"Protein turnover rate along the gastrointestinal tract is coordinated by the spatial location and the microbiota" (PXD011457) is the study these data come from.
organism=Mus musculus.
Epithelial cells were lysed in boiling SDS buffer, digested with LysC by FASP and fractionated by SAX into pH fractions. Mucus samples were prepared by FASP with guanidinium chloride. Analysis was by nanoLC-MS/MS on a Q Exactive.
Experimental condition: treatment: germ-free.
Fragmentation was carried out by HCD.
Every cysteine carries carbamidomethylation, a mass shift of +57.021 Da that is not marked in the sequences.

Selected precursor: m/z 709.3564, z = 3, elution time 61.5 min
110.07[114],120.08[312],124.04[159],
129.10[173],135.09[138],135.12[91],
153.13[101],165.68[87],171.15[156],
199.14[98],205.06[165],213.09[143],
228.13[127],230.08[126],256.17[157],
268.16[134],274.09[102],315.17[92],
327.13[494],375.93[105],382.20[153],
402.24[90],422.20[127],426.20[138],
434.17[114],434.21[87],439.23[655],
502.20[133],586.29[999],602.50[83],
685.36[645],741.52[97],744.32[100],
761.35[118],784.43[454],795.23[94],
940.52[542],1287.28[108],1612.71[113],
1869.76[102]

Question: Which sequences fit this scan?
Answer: GM(ox)SLNLEPDNVGVVVFGNDK(+6)
Reliability: firm, 99%
Next best: none found

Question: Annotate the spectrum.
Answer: 120.08 -> F immonium; 135.12 -> y1-H2O; 153.13 -> y1; 171.15 -> VV-CO internal; 199.14 -> VV internal; 205.06 -> b2; 213.09 -> PD internal; 228.13 -> LN internal; 230.08 -> DN internal; 256.17 -> VGV internal; 268.16 -> y2; 274.09 -> b3-H2O; 315.17 -> SLN internal; 327.13 -> PDN internal; 382.20 -> y3; 422.20 -> y4-NH3; 426.20 -> PDNV internal; 434.17 -> FGND internal; 439.23 -> y4; 502.20 -> b5-NH3; 586.29 -> y5; 685.36 -> y6; 744.32 -> b7-NH3; 761.35 -> b7; 784.43 -> y7; 940.52 -> y9

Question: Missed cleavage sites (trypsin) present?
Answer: Missed cleavages: none.

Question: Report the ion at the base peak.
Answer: Identity of m/z 586.29: y5 - the last 5 residues (FGNDK), charge 1+.

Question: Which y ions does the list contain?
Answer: y1, y2, y3, y4, y5, y6, y7 and y9.

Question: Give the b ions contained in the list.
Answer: b2 and b7.